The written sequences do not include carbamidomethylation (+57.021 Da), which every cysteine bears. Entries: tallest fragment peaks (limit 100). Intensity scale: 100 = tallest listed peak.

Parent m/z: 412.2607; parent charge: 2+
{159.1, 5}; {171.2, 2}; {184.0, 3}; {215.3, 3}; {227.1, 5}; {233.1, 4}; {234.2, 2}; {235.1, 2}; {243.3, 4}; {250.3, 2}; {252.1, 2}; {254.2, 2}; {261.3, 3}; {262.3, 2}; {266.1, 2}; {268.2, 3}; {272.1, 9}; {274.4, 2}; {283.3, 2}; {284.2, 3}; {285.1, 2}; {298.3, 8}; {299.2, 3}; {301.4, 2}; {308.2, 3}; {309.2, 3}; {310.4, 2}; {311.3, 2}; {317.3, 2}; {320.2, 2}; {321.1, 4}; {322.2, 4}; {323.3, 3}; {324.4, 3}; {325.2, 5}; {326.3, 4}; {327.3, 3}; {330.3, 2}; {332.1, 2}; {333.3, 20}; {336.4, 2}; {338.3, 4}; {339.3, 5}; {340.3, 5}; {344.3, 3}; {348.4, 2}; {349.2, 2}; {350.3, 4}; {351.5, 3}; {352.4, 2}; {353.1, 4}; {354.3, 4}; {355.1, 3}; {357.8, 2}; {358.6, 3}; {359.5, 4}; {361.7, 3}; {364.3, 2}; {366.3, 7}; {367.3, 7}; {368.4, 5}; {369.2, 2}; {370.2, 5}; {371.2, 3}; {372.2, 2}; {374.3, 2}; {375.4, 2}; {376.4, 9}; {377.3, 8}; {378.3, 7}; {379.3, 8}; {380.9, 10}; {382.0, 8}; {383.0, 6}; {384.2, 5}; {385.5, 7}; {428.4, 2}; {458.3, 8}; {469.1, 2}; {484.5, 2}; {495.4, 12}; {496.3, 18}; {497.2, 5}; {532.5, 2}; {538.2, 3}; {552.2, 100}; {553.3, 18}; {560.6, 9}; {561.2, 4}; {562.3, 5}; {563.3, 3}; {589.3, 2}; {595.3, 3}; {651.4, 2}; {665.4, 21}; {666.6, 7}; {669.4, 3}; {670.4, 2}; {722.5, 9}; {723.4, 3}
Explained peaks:
ion	m/z
b2	159.1
y2	268.2
b3	272.1
y6^2	333.3
y3-17	379.3
y4	495.4
y5	552.2
y5+i	553.3
b7-18	651.4
y6	665.4
y6+i	666.6
b7	669.4
y7	722.5
y7+i	723.4
Top candidate: TGIGVQLK[+8.0142]
ID confidence: 99%
Lower-ranked matches: none
Modifications: a heavy SILAC label on K8; Elemental formula: C30[13C]6H66N8[15N]2O11; Calculated mass: 822.5055 Da; Error: +1.7 ppm; Explained intensity: 40%; Neutral mass: 822.507 Da

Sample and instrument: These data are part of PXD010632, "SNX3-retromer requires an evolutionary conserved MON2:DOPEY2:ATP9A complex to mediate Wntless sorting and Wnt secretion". Sample organism: Homo sapiens. Digest: trypsin. Spectra from LTQ Orbitrap Velos, fragmentation method CID. Low-resolution MS/MS; allow 0.5 m/z on fragment masses.